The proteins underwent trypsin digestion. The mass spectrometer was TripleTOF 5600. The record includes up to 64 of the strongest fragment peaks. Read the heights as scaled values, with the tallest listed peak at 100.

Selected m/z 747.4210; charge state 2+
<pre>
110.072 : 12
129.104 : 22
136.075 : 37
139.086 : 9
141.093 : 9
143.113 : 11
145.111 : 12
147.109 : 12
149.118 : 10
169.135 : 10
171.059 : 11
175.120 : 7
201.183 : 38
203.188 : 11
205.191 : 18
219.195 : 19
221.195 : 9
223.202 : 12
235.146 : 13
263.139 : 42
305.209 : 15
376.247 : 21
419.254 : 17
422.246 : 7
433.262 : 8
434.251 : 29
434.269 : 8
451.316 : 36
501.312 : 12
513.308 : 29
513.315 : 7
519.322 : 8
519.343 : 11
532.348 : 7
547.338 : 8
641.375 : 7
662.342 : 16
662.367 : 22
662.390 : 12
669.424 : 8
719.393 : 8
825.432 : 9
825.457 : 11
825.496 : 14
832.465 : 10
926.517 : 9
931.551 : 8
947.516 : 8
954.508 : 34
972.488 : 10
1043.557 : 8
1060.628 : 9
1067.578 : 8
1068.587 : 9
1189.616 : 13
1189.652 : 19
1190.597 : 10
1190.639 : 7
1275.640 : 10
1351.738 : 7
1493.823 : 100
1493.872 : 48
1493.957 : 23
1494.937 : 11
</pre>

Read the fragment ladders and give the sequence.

Precursor m/z = 747.4210, charge = 2+, neutral mass = 1492.827 Da.

y series from the C-terminal end, starting value H2O + H+ (19.018):
y1 451.316: +432.298 = K(+304.21)
y3 669.424: +218.108 = a gap, perhaps A + F
y5 947.516: +278.092 = a gap, perhaps D + Y, or F + M, or M + M(+15.99)
MH+ exceeds the last y ion by 546.32, corresponding to a gap, perhaps E + L/I, or N + Q, after taking off the terminal +304.21

The b ions, taken from the N-terminus, build up from a proton (1.007):
b1 434.251: +433.244 = E with the terminal +304.21
b2 547.338: +113.087 = L/I
b4 825.432: +278.094 = a gap, perhaps D + Y, or F + M, or M + M(+15.99)
b5 972.488: +147.056 = F
Difference between MH+ less water and the last b ion: 503.34 = a gap, perhaps A + K(+304.21)

Joining the ladders at b 972.488 and y 451.316: 71.04 = A

So far the sequence reads [iTRAQ8plex]-EL<278.094>FAK[iTRAQ8plex], with masses in place of the unread parts. L stands for leucine or isoleucine, which have the same mass.

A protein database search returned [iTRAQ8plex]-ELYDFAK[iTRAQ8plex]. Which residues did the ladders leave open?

Gap 278.094 -> YD (278.090)
Its calculated mass is 1492.839 Da, and the precursor gives 1492.827.

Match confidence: 95%
Fragment annotation:
Y immonium 136.08
y1 451.32
b1 434.25
a2 519.34
b5 972.49
b4 825.43
b2 547.34
y3 669.42
y6-NH3 1043.56
y5 947.52